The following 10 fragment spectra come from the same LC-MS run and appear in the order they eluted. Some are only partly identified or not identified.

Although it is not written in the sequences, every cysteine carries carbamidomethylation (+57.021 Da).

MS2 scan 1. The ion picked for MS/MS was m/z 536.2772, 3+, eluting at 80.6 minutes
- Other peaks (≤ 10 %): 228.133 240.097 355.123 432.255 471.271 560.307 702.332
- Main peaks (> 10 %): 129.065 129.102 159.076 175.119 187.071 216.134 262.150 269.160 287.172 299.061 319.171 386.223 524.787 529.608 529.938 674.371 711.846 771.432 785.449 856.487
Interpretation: EQDLAHLQTHIGSR with an M+2 precursor (prob. 99%)
Formula: C67H109N23O23
What each peak is: y1 (175.12) | b2-H2O (240.10) | y2 (262.15) | y3 (319.17) | b3-H2O (355.12) | y4 (432.26) | y9^2 (524.79) | prec-H2O^3 (529.61) | prec-NH3^3 (529.94) | y10^2 (560.31)

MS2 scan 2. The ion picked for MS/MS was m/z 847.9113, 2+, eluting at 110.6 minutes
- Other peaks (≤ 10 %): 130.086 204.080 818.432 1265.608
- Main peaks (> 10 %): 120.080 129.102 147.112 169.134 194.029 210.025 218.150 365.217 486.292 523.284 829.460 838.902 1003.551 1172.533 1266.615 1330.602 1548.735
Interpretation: LRDLETQ(+0.98)AEDGTFAK (prob. 80%)
What each peak is: imm(F) (120.08) | y1-H2O (129.10) | y1-NH3 (130.09) | y1 (147.11) | y2 (218.15) | y3 (365.22) | y5 (523.28) | prec-H2O^2 (838.90) | b10 (1172.53) | b12 (1330.60)

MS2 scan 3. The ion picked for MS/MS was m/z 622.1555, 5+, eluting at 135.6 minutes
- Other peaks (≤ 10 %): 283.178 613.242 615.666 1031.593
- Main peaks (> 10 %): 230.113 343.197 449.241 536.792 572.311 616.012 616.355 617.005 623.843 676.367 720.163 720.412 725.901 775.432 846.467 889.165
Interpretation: TQLVLSDRYIAPGKLPVHASLAVGAVHHR with an M+1 precursor (prob. 90%)
Formula: C140H229N43O37
What each peak is: b2 (230.11) | int(PGK) (283.18) | b3 (343.20) | y3 (449.24) | y18^3 (616.01) | y6 (676.37) | y14^2 (725.90) | y7 (775.43) | y8 (846.47)

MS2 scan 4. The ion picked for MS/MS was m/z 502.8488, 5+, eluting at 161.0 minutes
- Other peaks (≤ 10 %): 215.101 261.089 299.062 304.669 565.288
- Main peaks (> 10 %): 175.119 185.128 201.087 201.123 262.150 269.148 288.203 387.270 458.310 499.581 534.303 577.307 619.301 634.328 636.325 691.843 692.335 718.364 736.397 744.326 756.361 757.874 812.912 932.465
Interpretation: AGHWLAMEVEASKIELTEHDSR with an M+1 precursor (prob. 55%); alternatively AGHWLAMEVEASKIELTDHESR with an M+1 precursor (prob. 30%)
More than one sequence is compatible with the scan.
What each peak is for the leading candidate: y1 (175.12) | y2 (262.15) | b5 (565.29) | b6 (636.33) | y6 (744.33) | y13^2 (757.87)

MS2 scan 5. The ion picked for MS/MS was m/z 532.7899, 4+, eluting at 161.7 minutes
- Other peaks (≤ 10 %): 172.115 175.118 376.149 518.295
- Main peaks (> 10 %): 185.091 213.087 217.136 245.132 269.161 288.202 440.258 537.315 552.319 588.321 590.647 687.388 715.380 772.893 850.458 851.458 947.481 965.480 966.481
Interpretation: MLLPKDPNDGRNVFLEIR with an M+1 precursor (prob. 90%)
Formula: C94H155N27O27S
What each peak is: y1 (175.12) | int(DP-CO) (185.09) | int(DP) (213.09) | a2 (217.14) | b2 (245.13) | y2 (288.20) | y9^2 (552.32) | y15^3 (590.65) | y12^2 (715.38) | y13^2 (772.89)

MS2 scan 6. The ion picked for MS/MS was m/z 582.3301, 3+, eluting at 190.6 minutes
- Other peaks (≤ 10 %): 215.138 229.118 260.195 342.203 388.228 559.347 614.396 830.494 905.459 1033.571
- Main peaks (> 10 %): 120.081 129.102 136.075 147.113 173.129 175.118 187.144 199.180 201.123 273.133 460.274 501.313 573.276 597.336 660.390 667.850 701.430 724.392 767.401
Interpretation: EAVKGPANYLSLLVNR with an M+1 precursor (prob. 90%)
Formula: C78H130N22O23
What each peak is: imm(Y) (136.08) | y1 (175.12) | y3 (388.23) | y4 (501.31) | y5 (614.40) | y6 (701.43) | b8 (767.40)

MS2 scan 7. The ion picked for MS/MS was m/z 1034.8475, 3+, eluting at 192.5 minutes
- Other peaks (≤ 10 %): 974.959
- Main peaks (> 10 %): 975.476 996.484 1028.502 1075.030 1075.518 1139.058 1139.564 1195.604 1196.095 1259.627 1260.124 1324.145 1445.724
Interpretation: LPDQQQIQSIAQGEANREVAEQYAAWR with an M+3 precursor (prob. 45%); alternatively LPDQQQIQSIAQGEAN(+0.98)REVAEQYAAWR with an M+2 precursor (prob. 5%)
Either deamidation, or the instrument picked a heavier isotope.
What each peak is for the leading candidate: y17^2 (974.96) | y19^2 (1075.03) | y20^2 (1139.06) | y20^2 iso1 (1139.56) | y21^2 (1195.60) | y22^2 (1259.63) | y22^2 iso1 (1260.12)

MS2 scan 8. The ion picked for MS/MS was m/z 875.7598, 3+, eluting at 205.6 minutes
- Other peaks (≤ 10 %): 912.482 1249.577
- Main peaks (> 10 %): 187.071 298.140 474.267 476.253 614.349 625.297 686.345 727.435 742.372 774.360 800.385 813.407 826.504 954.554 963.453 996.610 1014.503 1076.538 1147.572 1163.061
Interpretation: DALPAEILDEHCLAIYNPDGELR with an M+1 precursor (prob. 90%)
Formula: C114H178N30O39S
What each peak is: b2 (187.07) | int(PAE) (298.14) | y4 (474.27) | y6 (686.35) | y7 (800.39) | y21^3 (813.41) | y8 (963.45) | y17^2 (1014.50) | y9 (1076.54) | y10 (1147.57) | y20^2 (1163.06)

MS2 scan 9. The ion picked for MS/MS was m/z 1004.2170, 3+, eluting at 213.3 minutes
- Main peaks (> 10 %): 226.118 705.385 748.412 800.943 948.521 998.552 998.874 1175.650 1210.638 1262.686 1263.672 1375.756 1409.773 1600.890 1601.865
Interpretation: ALGELNLRDLDKAPQLSGGLSIAQFNLR with an M+1 precursor (prob. 90%)
Formula: C132H221N39O41
What each peak is: int(PQ) (226.12) | b13^2 (705.39) | y6 (748.41) | y15^2 (800.94) | y8 (948.52) | y11 (1175.65) | b11 (1210.64) | y12 (1262.69) | y23^2 (1263.67) | y13 (1375.76) | b13 (1409.77) | y15 (1600.89)

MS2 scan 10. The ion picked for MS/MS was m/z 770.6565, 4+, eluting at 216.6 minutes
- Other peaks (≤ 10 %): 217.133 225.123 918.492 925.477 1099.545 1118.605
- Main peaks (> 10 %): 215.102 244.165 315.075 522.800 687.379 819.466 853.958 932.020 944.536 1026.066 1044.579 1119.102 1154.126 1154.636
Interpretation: DVINACVAWYVRPPKPIPAWVVMGDPK with an M+1 precursor (prob. 55%)
What each peak is: b2 (215.10) | y2 (244.17) | b16-NH3^2 (925.48) | y19^2 (1118.61) | y19^2 iso1 (1119.10) | y20^2 (1154.13) | y20^2 iso1 (1154.64)

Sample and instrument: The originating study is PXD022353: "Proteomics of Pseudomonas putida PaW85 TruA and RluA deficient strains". Organism of origin: Pseudomonas putida KT2440. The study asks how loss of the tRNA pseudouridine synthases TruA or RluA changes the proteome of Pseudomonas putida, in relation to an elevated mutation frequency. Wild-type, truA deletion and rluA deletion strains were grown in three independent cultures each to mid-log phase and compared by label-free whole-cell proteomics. Conditions of this sample: strain: PaW85 (KT2440 isogenic); material: whole cells; genotype: wild type; medium: M9 glucose + casamino acids; time: mid-log phase. Digestion of the proteins employed trypsin. Instrument of acquisition: LTQ Orbitrap XL.